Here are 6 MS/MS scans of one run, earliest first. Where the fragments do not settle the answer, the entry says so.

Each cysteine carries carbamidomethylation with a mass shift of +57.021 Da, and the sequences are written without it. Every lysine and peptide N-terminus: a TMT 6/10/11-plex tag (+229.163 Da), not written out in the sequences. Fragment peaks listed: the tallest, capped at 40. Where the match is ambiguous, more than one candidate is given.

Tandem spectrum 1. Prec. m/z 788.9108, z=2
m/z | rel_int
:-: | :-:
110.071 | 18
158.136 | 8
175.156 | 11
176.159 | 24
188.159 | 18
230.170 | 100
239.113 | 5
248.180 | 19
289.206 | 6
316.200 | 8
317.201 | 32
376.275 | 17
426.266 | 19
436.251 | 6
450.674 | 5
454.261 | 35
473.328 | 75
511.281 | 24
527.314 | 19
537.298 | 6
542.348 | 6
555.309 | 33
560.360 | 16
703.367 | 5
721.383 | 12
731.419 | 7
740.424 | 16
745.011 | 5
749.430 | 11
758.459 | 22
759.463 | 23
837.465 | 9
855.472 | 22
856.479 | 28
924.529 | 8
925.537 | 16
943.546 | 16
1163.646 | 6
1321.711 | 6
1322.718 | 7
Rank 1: SHTPS(+79.97)PTSPK
Confidence: 98%
Peak labels:
230.170  intact tag
473.328  y2
454.261  b2
555.309  b3
317.201  b1
758.459  y5
527.314  a3
426.266  a2
110.071  H immonium
376.275  y1
560.360  y3
721.383  b5-H3PO4
924.529  y7-H3PO4
436.251  b2-H2O
542.348  y3-H2O
537.298  b3-H2O
289.206  a1
239.113  internal HT

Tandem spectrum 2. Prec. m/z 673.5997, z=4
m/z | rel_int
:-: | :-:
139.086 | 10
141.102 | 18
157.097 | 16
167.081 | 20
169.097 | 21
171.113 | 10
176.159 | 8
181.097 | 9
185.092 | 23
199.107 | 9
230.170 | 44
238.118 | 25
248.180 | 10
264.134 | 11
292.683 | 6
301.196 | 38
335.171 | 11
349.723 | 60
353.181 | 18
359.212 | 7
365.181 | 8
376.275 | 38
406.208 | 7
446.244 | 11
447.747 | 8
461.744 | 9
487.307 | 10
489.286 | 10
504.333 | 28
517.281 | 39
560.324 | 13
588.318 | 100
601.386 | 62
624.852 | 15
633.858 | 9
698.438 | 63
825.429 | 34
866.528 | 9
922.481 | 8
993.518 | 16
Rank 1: ESAAPAS(+79.97)PAPSPAPSPTPAPPQK
Confidence: 95%
Peak labels:
588.318  b4
698.438  y4
601.386  y3
349.723  y4^2
230.170  intact tag
517.281  b3
376.275  y1
301.196  y3^2
825.429  b7-H3PO4
504.333  y2
185.092  internal PS
169.097  internal AP
167.081  internal PS-H2O
141.102  internal AP-CO
353.181  internal PAPS
993.518  b9-H3PO4
157.097  internal PS-CO
560.324  a4
446.244  b2
489.286  a3
171.113  internal PT-CO
487.307  y2-NH3
181.097  internal PT-H2O
866.528  y6
199.107  internal PT
922.481  b8-H3PO4
359.212  b1
292.683  y3-NH3^2

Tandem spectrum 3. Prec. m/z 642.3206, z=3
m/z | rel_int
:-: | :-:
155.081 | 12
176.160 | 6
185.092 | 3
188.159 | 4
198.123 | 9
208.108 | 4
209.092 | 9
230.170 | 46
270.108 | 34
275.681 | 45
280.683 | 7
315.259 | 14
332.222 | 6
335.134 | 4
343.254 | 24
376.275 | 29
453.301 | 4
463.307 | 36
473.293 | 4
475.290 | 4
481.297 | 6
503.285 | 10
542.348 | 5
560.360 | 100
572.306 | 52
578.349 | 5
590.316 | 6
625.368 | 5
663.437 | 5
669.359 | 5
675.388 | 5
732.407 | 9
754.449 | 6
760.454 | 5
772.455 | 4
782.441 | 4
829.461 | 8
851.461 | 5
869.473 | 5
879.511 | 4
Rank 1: LCS(+79.97)PLSEPGDPSK
Confidence: 80%
Alternative assignments: LCSPLS(+79.97)EPGDPSK - 15%
The peaks do not settle the modification site.
Peak labels for the leading candidate:
560.360  y3
572.306  b3-H3PO4
230.170  intact tag
463.307  y2
270.108  internal PGD
376.275  y1
343.254  b1
315.259  a1
155.081  internal PG
503.285  b2
732.407  y5
829.461  y6
280.683  y3^2
669.359  b4-H3PO4
675.388  y4
869.473  b6-H3PO4
542.348  y3-H2O
475.290  a2
782.441  b5-H3PO4
185.092  internal PS

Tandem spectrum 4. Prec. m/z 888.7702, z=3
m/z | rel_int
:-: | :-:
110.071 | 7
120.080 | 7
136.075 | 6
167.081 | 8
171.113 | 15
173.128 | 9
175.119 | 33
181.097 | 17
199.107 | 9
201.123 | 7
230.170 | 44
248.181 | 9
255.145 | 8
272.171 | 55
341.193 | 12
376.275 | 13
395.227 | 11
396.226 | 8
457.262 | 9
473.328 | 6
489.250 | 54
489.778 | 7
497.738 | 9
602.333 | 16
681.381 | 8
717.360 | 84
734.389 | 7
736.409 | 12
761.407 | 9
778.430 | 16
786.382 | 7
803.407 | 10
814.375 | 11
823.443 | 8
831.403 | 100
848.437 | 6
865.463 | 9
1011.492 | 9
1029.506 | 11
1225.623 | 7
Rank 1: GSDIDNPTLTVMDISPPSRS(+79.97)PR
Confidence: 95%
Peak labels:
831.403  b6
717.360  b5
272.171  y2
489.250  b3
230.170  intact tag
175.119  y1
181.097  internal PT-H2O
602.333  b4
778.430  y7-H3PO4
171.113  internal PT-CO
341.193  y3-H3PO4
814.375  b6-NH3
1029.506  b8
395.227  internal ISPP
803.407  a6
1011.492  b8-H2O
865.463  y8-H3PO4
173.128  internal TV-CO
199.107  internal PT
681.381  y6-H3PO4
255.145  y2-NH3
1225.623  b10-H2O
201.123  internal TV
489.778  y9-H3PO4^2

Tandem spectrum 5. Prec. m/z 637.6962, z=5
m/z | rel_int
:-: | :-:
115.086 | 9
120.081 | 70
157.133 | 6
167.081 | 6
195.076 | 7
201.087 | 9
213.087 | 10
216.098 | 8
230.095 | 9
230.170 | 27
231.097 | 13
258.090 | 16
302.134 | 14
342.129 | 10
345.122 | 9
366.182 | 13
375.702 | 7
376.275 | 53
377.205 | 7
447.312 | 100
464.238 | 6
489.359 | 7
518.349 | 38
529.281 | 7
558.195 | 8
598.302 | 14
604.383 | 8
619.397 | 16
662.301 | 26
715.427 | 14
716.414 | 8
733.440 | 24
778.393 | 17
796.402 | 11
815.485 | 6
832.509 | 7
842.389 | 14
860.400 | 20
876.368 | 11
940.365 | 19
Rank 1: M(+15.99)SES(+79.97)PTPCSGSSFEETEALVNTAAK
Confidence: 85%
Peak labels:
447.312  y2
120.081  F immonium
376.275  y1
518.349  y3
230.170  intact tag
662.301  b4-H3PO4
733.440  y5
860.400  b6-H3PO4
940.365  b6-H2O
258.090  internal PC
619.397  y4
302.134  internal TEA
715.427  y5-H2O
231.097  internal ET
213.087  internal ET-H2O
230.095  internal PC-CO
201.087  internal EA
345.122  internal PCS
216.098  internal NT
716.414  y5-NH3
529.281  b3-CH4SO
832.509  y6
377.205  b1
815.485  y6-NH3
464.238  b2

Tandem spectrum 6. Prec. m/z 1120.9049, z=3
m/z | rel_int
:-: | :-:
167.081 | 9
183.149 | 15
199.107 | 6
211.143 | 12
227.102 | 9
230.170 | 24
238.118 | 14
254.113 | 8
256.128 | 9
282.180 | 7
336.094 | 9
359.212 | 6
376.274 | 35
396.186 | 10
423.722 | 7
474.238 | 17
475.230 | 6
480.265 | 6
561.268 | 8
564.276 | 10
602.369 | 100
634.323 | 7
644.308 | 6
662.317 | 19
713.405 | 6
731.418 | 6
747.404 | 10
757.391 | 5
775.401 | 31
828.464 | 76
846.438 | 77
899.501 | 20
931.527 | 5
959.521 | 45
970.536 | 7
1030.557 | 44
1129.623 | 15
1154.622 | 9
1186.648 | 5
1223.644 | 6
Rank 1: EDSTLALAVGSESPLATPAS(+79.97)PSAAPEPEK
Confidence: 60%
Alternative assignments: EDSTLALAVGSES(+79.97)PLATPASPSAAPEPEK - 20%; EDSTLALAVGSESPLAT(+79.97)PASPSAAPEPEK - 10%; EDSTLALAVGS(+79.97)ESPLATPASPSAAPEPEK - 5%
The peaks do not settle the modification site.
Peak labels for the leading candidate:
602.369  y3
846.438  b6
828.464  y5
959.521  b7
1030.557  b8
376.274  y1
775.401  b5
230.170  intact tag
899.501  y6
662.317  b4
474.238  b2
183.149  internal PL-CO
1129.623  b9
238.118  internal PSA-H2O
211.143  internal PL
747.404  a5
256.128  internal PSA
336.094  internal PAS(+79.97)
1154.622  y9
227.102  internal PE
561.268  b3
282.180  internal PLA
634.323  a4
970.536  y7
731.418  y4
713.405  y4-H2O
644.308  b4-H2O
1223.644  y10-H3PO4
199.107  internal TP
359.212  b1
757.391  b5-H2O
1186.648  b10
931.527  a7

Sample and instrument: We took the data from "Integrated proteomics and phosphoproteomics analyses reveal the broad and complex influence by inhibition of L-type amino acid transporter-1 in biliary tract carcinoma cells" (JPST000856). Sample organism: Homo sapiens. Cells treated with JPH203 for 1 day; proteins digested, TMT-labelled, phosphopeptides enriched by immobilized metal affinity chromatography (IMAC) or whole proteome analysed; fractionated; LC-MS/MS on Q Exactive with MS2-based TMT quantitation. Experimental condition: strain: KKU-100; material: biliary tract cancer cells; extract: IMAC phosphopeptide enrichment. The proteins underwent trypsin digestion. The spectra were recorded on Q Exactive.